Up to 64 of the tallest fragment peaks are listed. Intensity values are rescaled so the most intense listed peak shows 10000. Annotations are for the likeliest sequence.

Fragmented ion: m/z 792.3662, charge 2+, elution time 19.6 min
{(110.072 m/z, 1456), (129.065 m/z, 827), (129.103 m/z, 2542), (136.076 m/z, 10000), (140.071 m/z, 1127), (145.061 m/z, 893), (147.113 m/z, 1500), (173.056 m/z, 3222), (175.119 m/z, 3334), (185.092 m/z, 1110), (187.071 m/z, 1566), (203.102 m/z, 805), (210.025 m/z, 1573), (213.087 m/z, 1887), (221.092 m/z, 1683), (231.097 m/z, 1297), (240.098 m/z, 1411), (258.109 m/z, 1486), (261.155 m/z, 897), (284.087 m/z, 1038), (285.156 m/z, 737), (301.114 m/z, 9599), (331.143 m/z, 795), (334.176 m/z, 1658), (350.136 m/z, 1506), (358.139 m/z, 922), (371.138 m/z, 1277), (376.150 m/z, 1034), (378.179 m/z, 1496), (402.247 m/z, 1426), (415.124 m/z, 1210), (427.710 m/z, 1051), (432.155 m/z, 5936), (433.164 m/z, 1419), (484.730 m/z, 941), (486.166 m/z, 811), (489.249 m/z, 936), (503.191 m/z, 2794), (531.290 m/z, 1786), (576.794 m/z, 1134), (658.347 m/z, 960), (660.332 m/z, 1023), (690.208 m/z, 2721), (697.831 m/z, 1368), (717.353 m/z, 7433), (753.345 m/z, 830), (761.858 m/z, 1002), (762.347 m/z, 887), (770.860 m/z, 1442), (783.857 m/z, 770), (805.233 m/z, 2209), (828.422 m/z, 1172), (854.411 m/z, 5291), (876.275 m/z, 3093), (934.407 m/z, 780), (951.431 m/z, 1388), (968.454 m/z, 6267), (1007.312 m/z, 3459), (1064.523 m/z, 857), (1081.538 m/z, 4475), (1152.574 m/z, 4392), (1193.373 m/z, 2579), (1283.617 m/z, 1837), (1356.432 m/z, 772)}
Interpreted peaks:
110.072	imm H
145.061	a1
173.056	b1
175.119	y1
187.071	GE internal
240.098	EQ-H2O internal
258.109	EQ internal
284.087	b2-NH3
301.114	b2
331.143	QMA internal
402.247	y3
415.124	b3-NH3
427.710	y7 2+
432.155	b3
484.730	y8 2+
486.166	b4-NH3
503.191	b4
531.290	y4
576.794	y10 2+
660.332	y5
697.831	y12-NH3 2+
717.353	y6
783.857	p-NH3 2+
854.411	y7
951.431	y8-NH3
968.454	y8
1081.538	y9
1152.574	y10
1283.617	y11
What it could be:
- (carb)-EQMALNHGEEQVR | confident
Mods: carbamylation on the N-terminus; Molecular formula: C63H102N22O24S; Monoisotopic mass: 1582.7158 Da; Error: +1.3 ppm; Explained intensity: 56%; Source protein: Bisphosphoglycerate mutase (BPGM, P07738); Protein positions: 101-113; Neutral mass: 1582.718 Da; Order taken from the database: Q11-V12

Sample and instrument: Sample: Homo sapiens. The sample: material: lung tissue; clinical group: adjacent non-tumor lung; method: label-free LC-MS/MS, Q Exactive, basic reversed-phase fractionation; fraction: bRPLC fraction 10. Protease: trypsin. Spectra were acquired by HCD fragmentation.